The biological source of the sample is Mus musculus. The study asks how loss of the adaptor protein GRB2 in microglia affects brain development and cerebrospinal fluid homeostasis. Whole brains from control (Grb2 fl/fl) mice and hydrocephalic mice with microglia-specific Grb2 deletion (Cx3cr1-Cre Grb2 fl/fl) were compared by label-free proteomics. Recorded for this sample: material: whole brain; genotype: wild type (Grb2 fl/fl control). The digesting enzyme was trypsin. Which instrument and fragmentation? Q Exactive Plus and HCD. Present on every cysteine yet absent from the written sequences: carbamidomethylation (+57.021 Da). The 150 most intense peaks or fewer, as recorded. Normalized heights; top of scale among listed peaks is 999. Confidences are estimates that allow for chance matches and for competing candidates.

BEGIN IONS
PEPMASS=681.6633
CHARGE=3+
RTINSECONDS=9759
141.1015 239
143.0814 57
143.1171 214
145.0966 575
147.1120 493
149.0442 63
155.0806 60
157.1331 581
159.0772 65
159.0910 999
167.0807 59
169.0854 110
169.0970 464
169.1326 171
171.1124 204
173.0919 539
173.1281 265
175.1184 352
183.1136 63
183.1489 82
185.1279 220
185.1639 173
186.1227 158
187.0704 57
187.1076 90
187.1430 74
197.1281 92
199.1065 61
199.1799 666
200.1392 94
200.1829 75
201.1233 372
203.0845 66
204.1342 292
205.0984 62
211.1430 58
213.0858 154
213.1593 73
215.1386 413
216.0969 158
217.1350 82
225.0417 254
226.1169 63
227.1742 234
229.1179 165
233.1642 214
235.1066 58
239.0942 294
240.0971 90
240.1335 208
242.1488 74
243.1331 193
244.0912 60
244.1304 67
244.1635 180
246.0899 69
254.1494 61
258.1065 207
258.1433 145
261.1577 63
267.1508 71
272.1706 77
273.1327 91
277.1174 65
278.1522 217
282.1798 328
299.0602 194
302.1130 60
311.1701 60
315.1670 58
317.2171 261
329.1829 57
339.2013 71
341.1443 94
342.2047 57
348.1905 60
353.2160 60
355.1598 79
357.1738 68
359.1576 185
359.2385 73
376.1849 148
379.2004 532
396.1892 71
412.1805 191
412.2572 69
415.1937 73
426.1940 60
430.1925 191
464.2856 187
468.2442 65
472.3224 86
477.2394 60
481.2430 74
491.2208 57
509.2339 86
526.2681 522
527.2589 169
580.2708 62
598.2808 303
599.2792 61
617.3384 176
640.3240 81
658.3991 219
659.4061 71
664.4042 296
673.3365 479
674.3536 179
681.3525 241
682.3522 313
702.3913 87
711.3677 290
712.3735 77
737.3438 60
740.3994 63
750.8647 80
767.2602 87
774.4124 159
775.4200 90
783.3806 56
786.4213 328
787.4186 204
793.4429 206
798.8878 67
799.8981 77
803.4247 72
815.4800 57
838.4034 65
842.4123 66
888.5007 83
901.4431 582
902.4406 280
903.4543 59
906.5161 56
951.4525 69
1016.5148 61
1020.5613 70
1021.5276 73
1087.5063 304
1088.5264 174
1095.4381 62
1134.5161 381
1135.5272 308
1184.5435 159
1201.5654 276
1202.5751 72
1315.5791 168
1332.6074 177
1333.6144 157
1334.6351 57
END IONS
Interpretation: TAADAPAIMNWDLFFTMK
Probability: 0.99
Calculated monoisotopic mass: 2041.9642 Da
Explained intensity: 39%
Bonds covered: 14 of 17
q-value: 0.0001
Protein: Prolyl endopeptidase-like (Prepl, Q8C167)
Position in protein: 325-342
Organism: Mus musculus
Neutral mass: 2041.968 Da
Matched peaks:
| m/z | ion |
|---|---|
| 145.0966 | a2 |
| 147.1120 | y1 |
| 155.0806 | b2-H2O |
| 159.0910 | imm W |
| 173.0919 | b2 |
| 226.1169 | b3-H2O |
| 240.1335 | internal APA |
| 244.1304 | b3 |
| 258.1065 | internal AAD |
| 278.1522 | y2 |
| 282.1798 | internal PAI |
| 341.1443 | b4-H2O |
| 353.2160 | internal APAI |
| 355.1598 | internal ADAP |
| 359.1576 | b4 |
| 376.1849 | internal DLF |
| 379.2004 | y3 |
| 396.1892 | internal FFT |
| 412.1805 | b5-H2O |
| 415.1937 | internal WDL |
| 430.1925 | b5 |
| 509.2339 | b6-H2O |
| 526.2681 | y4 |
| 580.2708 | b7-H2O |
| 598.2808 | b7 |
| 599.2792 | b7 iso1 |
| 673.3365 | y5 |
| 711.3677 | b8 |
| 712.3735 | b8 iso1 |
| 786.4213 | y6 |
| 787.4186 | y6 iso1 |
| 798.8878 | y13-NH3 2+ |
| 842.4123 | b9 |
| 901.4431 | y7 |
| 902.4406 | y7 iso1 |
| 1184.5435 | y9-NH3 |
| 1201.5654 | y9 |
| 1202.5751 | y9 iso1 |
| 1315.5791 | y10-NH3 |
| 1332.6074 | y10 |
| 1333.6144 | y10 iso1 |